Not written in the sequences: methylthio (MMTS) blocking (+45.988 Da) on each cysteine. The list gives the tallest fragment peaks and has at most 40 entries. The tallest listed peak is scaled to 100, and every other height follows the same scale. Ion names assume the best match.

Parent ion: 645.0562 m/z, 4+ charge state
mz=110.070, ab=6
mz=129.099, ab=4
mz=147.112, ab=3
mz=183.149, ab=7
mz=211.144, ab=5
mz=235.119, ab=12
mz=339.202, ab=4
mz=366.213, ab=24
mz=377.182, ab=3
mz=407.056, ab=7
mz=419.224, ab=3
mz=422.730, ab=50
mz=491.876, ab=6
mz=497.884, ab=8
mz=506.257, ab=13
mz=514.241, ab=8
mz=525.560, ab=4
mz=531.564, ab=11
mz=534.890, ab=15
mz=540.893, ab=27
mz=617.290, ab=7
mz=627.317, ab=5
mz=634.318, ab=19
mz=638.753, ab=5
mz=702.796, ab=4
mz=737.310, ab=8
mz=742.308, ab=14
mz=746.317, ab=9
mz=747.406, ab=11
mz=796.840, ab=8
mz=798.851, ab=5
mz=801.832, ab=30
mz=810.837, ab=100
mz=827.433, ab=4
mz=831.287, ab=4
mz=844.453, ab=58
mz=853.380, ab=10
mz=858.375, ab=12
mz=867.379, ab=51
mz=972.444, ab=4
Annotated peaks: 147.11 y1 +K, 419.22 y4 +GTN, 506.26 y5 +S, 634.32 y6 +Q, 747.41 y7 +L, 844.45 y8 +P, 422.73 y8 2+, 235.12 b2 +HP, 702.80 b11 2+, 746.32 b12 2+ +S, 497.88 b12 3+, 810.84 b13 2+ +E, 540.89 b13 3+, 867.38 b14 2+ +I, 972.44 b16 2+ +PL, 617.29 y6-NH3, 827.43 y8-NH3, 737.31 b12-H2O 2+, 801.83 b13-H2O 2+, 858.38 b14-H2O 2+, 183.15 int(IP-CO), 211.14 int(IP), 339.20 int(PLQ), 110.07 immonium H
Matches:
- HPEYDHERPDQSEIPLQSGTNK: probable, 90%
Modified residues: none
Chemical formula: C109H165N33O40
Calculated mass: 2576.1892 Da
Intensity explained: 78%
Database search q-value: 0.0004

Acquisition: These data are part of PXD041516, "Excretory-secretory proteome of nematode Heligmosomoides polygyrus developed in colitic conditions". Sample from Heligmosomoides polygyrus bakeri. Recorded for this sample: material: excretory-secretory products; time: L4 stage (6 days post infection). The peptides result from digestion with trypsin. Acquired on LTQ Orbitrap Elite.